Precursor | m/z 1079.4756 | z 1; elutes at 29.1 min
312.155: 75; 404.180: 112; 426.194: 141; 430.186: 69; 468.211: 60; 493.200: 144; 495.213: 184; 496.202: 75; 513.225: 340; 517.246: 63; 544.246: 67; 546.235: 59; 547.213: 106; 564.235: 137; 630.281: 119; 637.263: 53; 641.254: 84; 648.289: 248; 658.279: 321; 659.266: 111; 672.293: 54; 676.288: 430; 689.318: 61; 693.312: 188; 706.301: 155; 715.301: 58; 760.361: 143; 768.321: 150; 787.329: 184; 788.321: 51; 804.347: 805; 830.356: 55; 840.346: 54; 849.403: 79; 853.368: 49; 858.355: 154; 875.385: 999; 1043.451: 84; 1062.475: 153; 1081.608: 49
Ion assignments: 404.180 (y_3 +QAW), 768.321 (y_6 +NSY), 312.155 (b_3 +DPV), 426.194 (b_4 +N), 513.225 (b_5 +S), 676.288 (b_6 +Y), 804.347 (b_7 +Q), 875.385 (b_8 +A), 637.263 (y_5-NH3), 495.213 (b_5-H2O), 496.202 (b_5-NH3), 658.279 (b_6-H2O), 659.266 (b_6-NH3), 787.329 (b_7-NH3), 858.355 (b_8-NH3), 648.289 (a_6), 493.200 (internal NSYQ), 689.318 (internal PVNSYQ), 788.321 (b_7-NH3 iso1)
Best candidate: DPVNSYQAW, probability 0.99
Elemental formula: C49H66N12O16
Bonds covered: 6 of 8
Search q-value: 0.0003
Measured neutral mass: 1078.468 Da
Order not shown by the fragments: D1-V3

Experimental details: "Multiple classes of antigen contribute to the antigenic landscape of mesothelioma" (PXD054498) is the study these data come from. Organism of origin: Homo sapiens. Sample conditions: material: pleural effusion cells; clinical group: epithelioid malignant pleural mesothelioma; extract: HLA class I peptides (W6/32 immunoprecipitation). Take into account that no protease digestion was applied to these peptides. Data were collected on Bruker Daltonics timsTOF series.